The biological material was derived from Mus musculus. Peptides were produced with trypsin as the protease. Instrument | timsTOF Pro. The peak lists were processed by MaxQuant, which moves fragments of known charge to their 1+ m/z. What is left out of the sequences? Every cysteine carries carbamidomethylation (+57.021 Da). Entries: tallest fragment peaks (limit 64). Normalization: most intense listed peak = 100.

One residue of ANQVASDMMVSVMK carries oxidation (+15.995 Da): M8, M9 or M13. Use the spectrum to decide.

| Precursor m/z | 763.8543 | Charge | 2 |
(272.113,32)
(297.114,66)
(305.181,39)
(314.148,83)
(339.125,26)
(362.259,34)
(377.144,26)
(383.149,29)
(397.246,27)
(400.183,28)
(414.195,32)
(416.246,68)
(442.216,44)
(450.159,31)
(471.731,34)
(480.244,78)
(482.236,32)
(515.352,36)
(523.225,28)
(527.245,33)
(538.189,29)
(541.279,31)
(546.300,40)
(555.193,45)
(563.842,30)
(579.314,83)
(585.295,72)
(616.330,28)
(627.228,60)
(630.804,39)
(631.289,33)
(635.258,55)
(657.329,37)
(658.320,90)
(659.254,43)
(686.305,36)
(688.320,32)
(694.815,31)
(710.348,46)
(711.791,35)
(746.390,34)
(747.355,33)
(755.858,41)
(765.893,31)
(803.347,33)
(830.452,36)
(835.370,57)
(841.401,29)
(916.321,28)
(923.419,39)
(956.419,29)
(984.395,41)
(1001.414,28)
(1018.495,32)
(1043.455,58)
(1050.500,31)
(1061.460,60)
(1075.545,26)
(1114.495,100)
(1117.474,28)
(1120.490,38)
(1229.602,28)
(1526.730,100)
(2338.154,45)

Evidence: y4 at 480.244 and y5 at 579.314. Fits M13. Does not fit M9. The fragment evidence, y4 at 480.244, y5 at 579.314 and y6 at 710.348, agrees with M13 but not with M8. The position is M13, as in ANQVASDMMVSVM[+15.9949]K.

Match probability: 99%
What each peak is: 297.114 is b3-NH3, 314.148 is b3, 416.246 is y4-CH4SO, 480.244 is y4, 579.314 is y5, 686.305 is b7, 710.348 is y6, 841.401 is y7, 956.419 is y8, 1043.455 is y9, 1114.495 is y10, 1117.474 is b11-NH3